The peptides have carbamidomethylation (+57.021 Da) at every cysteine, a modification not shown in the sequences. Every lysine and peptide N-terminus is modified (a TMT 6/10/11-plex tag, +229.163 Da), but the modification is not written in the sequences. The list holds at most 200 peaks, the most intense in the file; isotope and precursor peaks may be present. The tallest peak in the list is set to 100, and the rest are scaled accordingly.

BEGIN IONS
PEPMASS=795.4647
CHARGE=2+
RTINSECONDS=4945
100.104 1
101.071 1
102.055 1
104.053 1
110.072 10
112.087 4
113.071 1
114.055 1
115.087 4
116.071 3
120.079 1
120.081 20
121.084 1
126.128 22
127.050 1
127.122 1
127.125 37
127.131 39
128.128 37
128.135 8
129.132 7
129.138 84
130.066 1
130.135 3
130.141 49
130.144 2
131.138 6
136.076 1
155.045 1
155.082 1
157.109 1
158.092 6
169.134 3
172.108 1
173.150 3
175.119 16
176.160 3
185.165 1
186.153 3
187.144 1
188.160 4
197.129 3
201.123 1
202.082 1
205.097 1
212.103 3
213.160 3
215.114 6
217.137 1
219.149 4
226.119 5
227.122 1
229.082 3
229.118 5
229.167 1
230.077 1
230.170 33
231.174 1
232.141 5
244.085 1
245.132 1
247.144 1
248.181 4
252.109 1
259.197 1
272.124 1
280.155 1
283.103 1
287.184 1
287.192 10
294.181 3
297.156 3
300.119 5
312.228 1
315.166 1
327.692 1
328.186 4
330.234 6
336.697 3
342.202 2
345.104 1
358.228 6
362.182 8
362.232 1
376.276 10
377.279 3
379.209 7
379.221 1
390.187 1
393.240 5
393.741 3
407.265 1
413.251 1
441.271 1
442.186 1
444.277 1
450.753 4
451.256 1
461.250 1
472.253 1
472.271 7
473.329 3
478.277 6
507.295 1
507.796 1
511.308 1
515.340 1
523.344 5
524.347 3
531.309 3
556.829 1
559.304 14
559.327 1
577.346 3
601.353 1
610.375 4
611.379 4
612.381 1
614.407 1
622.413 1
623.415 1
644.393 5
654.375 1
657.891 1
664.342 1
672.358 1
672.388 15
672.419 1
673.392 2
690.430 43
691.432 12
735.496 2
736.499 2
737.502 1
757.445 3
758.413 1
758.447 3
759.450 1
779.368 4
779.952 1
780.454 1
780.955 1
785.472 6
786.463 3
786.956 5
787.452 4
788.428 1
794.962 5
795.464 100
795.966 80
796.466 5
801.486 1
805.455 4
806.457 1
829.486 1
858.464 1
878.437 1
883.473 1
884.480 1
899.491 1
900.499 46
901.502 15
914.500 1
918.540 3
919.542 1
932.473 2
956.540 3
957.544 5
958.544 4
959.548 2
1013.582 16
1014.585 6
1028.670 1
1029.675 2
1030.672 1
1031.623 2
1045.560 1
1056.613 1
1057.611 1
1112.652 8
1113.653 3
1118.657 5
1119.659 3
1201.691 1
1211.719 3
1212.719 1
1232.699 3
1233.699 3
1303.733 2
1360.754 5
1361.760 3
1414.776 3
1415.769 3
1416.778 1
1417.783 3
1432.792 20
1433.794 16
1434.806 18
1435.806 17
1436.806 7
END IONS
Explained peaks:
175.119  y1 +R
232.141  y2 +G
379.209  y3 +F
478.277  y4 +V
577.346  y5 +V
690.430  y6 +L
805.455  y7 +D
918.540  y8 +L
1031.623  y9 +L
1118.657  y10 +S
1232.699  y11 +N
1303.733  y12 +A
287.192  b1 +G
358.228  b2 +A
472.271  b3 +N
559.304  b4 +S
672.388  b5 +L
785.472  b6 +L
900.499  b7 +D
1013.582  b8 +L
1112.652  b9 +V
1211.719  b10 +V
157.109  y1-H2O
158.092  y1-NH3
215.114  y2-NH3
362.182  y3-NH3
461.250  y4-NH3
788.428  y7-NH3
654.375  b5-H2O
883.473  b7-NH3
259.197  a1
330.234  a2
444.277  a3
531.309  a4
644.393  a5
786.463  precursor-H2O²⁺
786.956  precursor-NH3²⁺
795.464  precursor²⁺
185.165  internal LV-CO
201.123  internal SL
202.082  internal NS
205.097  internal FG
213.160  internal LV
219.149  internal VF-CO
229.118  internal LD
247.144  internal VF
297.156  internal NSL-H2O
312.228  internal LVV
315.166  internal NSL
328.186  internal DLV
342.202  internal LLD
441.271  internal LDLV
112.087  Imm-R-NH3
120.081  Imm-F
230.170  whole tag
126.128  reporter ion
127.122  reporter ion
127.125  reporter ion
127.131  reporter ion
128.128  reporter ion
128.135  reporter ion
129.132  reporter ion
129.138  reporter ion
130.135  reporter ion
130.141  reporter ion
130.144  reporter ion
131.138  reporter ion
121.084  Imm-F+i
231.174  whole tag+i
673.392  b5+i
691.432  y6+i
787.452  precursor-NH3²⁺+i
795.966  precursor²⁺+i
796.466  precursor²⁺+2i
806.457  y7+i
884.480  b7-NH3+i
901.502  b7+i
919.542  y8+i
1014.585  b8+i
1113.653  b9+i
1119.659  y10+i
1212.719  b10+i
1233.699  y11+i
Candidate sequences:
  GANSLLDLVVFGR | confident, 99%
Elemental formula: C69[13C]4H121N18[15N]O20; Monoisotopic mass: 1588.9140 Da; Backbone bonds with an ion: 12 of 12; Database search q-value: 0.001; Protein: Succinate dehydrogenase [ubiquinone] flavoprotein subunit, mitochondrial (Sdha, Q8K2B3); Position in protein: 453-465; Precursor neutral mass: 1588.915 Da; Stretches of unproven order: none

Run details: Organism: Mus musculus. Experimental condition: strain: C57BL/6J; material: heart left ventricle. Cleavage enzyme: trypsin. The measurements used Q Exactive as the mass spectrometer and HCD for fragmentation.